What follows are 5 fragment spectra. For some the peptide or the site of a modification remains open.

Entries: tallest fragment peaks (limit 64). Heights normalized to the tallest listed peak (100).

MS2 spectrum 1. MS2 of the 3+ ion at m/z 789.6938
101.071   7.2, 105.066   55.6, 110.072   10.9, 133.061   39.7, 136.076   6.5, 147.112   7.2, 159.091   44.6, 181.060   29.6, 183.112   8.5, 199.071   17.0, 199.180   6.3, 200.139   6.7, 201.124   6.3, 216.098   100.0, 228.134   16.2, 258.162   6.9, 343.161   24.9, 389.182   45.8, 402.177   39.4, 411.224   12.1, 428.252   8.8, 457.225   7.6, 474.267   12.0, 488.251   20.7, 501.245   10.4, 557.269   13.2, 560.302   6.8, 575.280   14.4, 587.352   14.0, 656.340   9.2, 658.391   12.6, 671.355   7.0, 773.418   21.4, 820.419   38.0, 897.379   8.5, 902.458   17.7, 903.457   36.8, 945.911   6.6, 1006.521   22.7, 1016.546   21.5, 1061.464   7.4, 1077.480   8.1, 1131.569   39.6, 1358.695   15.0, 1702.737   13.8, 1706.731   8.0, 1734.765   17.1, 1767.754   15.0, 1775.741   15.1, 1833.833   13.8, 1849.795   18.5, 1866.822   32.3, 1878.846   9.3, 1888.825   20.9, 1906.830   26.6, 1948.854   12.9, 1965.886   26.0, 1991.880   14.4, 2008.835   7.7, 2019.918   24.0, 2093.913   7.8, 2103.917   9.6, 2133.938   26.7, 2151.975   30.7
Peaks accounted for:
m/z 101.071: imm Q
m/z 159.091: imm W
m/z 501.245: y4-NH3
m/z 557.269: b11-NH3++
m/z 1702.737: b15
m/z 1767.754: y14
m/z 1849.795: b16
Shortlist: {"EARVGSELC(+57.02)AGWEEQFEVDR": "60%", "another sequence or form": "40%"}

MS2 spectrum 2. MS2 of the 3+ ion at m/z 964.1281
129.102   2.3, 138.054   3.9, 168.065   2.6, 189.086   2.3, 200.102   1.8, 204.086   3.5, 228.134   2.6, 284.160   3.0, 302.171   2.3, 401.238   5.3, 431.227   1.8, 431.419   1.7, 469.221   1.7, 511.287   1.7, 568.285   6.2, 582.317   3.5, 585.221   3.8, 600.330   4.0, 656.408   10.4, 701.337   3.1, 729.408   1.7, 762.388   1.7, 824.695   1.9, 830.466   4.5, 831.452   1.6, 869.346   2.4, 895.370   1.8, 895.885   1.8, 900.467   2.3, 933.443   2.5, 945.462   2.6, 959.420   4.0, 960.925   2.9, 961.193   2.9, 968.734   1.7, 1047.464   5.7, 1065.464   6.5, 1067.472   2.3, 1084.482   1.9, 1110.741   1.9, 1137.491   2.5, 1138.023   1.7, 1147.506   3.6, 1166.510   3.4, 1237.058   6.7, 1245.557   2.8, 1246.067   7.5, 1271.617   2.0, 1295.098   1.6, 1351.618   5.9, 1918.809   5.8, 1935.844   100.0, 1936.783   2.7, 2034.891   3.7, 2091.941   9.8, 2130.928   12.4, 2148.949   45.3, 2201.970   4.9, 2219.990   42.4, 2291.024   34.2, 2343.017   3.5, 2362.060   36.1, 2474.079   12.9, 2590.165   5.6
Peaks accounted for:
m/z 129.102: y1-H2O
m/z 189.086: b2
m/z 200.102: int. QA
m/z 228.134: int. VQ
m/z 284.160: b3-H2O
m/z 302.171: b3
m/z 401.238: b4
m/z 511.287: b5-H2O
m/z 582.317: b6-H2O
m/z 600.330: b6
m/z 869.346: y6
m/z 959.420: y18-H2O++
m/z 1065.464: y8
m/z 1137.491: y23-NH3++
m/z 1166.510: y9
m/z 1237.058: y25-NH3++
m/z 1245.557: y25++
m/z 1246.067: y25++ M+1
m/z 1295.098: y26++
m/z 1351.618: y11
m/z 1918.809: y18-NH3
m/z 1935.844: y18
m/z 2034.891: y19
m/z 2091.941: y20
m/z 2130.928: y21-H2O
m/z 2148.949: y21
m/z 2201.970: y22-H2O
m/z 2219.990: y22
m/z 2291.024: y23
m/z 2362.060: y24
m/z 2590.165: b27-NH3
Shortlist: {"TSIVQAAAGGVPGGGSNN(+0.98)GKTPVC(+57.02)HQC(+57.02)HK": "85%", "TSIVQAAAGGVPGGGSN(+0.98)NGKTPVC(+57.02)HQC(+57.02)HK": "10%"}

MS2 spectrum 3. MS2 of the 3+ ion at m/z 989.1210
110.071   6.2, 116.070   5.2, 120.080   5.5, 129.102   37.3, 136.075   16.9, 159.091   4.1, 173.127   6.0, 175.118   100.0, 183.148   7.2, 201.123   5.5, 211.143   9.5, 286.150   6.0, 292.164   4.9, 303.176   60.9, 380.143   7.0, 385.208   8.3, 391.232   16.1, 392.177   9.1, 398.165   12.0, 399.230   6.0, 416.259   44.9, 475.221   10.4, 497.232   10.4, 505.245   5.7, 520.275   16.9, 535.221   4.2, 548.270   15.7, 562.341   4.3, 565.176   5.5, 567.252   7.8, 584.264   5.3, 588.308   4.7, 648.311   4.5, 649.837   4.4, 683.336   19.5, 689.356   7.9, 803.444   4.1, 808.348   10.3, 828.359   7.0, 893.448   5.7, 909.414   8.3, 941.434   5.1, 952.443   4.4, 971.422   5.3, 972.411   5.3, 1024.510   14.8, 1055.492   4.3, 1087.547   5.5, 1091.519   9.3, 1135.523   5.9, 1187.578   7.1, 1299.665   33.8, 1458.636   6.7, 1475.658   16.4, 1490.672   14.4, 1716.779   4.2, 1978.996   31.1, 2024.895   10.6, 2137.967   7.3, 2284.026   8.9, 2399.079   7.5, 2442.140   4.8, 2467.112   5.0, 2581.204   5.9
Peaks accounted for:
m/z 110.071: imm H
m/z 120.080: imm F
m/z 136.075: imm Y
m/z 175.118: y1
m/z 183.148: int. PI-CO
m/z 211.143: int. PI
m/z 286.150: y2-NH3
m/z 292.164: b2
m/z 303.176: y2
m/z 391.232: b3
m/z 392.177: int. VEY
m/z 398.165: int. PENG
m/z 399.230: y3-NH3
m/z 416.259: y3
m/z 505.245: int. YPIM
m/z 520.275: b4
m/z 535.221: int. PENGH
m/z 567.252: y4
m/z 648.311: int. PENGHI
m/z 683.336: b5
m/z 828.359: y6
m/z 941.434: y7
m/z 971.422: y16++
m/z 1024.510: b8
m/z 1135.523: y9
m/z 1187.578: b9
m/z 1458.636: y12-NH3
m/z 1475.658: y12
m/z 1490.672: b12
m/z 1716.779: b14
m/z 2024.895: b17
m/z 2137.967: b18
m/z 2399.079: b20
Shortlist: {"YKVEYPIMYSTDPENGHIFNC(+47.98)IQR": "90%"}

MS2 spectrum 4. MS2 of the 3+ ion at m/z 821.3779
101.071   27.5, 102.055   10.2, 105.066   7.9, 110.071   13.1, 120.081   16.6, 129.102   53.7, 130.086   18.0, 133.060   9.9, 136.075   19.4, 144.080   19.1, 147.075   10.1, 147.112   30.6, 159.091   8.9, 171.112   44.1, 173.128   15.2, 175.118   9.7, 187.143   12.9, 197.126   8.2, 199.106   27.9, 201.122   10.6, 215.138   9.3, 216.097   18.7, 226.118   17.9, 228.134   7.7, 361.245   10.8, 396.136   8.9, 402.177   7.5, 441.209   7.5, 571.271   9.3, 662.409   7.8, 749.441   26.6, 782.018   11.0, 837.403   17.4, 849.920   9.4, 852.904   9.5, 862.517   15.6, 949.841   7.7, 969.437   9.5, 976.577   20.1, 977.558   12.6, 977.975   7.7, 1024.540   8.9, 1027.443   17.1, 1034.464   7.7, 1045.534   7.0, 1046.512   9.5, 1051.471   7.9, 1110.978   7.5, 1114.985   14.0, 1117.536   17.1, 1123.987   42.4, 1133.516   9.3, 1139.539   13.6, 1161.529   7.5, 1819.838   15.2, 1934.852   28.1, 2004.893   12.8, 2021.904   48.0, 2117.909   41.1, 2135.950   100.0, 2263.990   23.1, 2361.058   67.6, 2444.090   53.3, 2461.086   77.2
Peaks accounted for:
m/z 101.071: imm Q
m/z 102.055: imm E
m/z 175.118: y1
m/z 226.118: int. APG
m/z 571.271: y5-NH3
m/z 1027.443: b10-H2O
m/z 1819.838: y15
m/z 2117.909: b19
m/z 2135.950: y18
m/z 2361.058: y21
Shortlist: {"TAPGC(+57.02)GVIEC(+57.02)IPDC(+57.02)TSRDQLGR": "60%", "another sequence or form": "40%"}

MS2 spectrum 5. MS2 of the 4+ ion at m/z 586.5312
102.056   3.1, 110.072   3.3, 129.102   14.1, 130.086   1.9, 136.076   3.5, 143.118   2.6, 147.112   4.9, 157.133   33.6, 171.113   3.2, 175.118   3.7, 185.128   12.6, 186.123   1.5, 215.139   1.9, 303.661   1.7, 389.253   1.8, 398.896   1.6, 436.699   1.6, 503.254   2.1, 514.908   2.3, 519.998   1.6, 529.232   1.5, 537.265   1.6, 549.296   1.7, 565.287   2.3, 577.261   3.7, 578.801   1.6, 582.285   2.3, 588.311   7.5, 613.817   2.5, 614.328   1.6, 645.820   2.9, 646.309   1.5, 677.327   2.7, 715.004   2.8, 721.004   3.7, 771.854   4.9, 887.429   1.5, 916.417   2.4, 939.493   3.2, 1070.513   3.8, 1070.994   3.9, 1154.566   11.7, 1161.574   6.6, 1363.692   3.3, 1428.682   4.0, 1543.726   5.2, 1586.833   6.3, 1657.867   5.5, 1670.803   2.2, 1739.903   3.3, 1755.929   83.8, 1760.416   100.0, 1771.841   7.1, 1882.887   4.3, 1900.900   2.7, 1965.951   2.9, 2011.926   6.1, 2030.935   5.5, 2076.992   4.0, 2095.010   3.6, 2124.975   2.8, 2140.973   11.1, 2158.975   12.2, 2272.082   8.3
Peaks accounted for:
m/z 102.056: imm E
m/z 110.072: imm H
m/z 157.133: a2
m/z 175.118: y1
m/z 185.128: b2
m/z 303.661: y4++
m/z 514.908: y12+++
m/z 537.265: y8-NH3++
m/z 582.285: precursor-NH3++++
m/z 588.311: y4-H2O
m/z 613.817: y10-CH4SO++
m/z 614.328: y10-CH4SO++ M+1
m/z 645.820: y10++
m/z 677.327: y16+++
m/z 771.854: y12++
m/z 916.417: b8
m/z 1070.994: y17-H2O++
m/z 1161.574: y9
m/z 1363.692: y11-CH4SO
m/z 1670.803: y13
m/z 1771.841: y14
m/z 1882.887: y15-H2O
m/z 1900.900: y15
m/z 1965.951: y16-CH4SO
m/z 2011.926: y16-H2O
m/z 2140.973: y17-H2O
m/z 2158.975: y17
m/z 2272.082: y18
Shortlist: {"ALEEETKN(+0.98)HEAQIQDM(+15.99)RQR": "90%"}

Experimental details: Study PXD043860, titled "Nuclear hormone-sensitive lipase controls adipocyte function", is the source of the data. The sample comes from Homo sapiens. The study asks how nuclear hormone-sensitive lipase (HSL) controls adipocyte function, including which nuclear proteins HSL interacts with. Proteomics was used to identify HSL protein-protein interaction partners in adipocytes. The enzyme used for digestion was trypsin. Instrument of acquisition: Q Exactive. Fragment m/z values are singly charged equivalents where a charge could be assigned, and as recorded otherwise.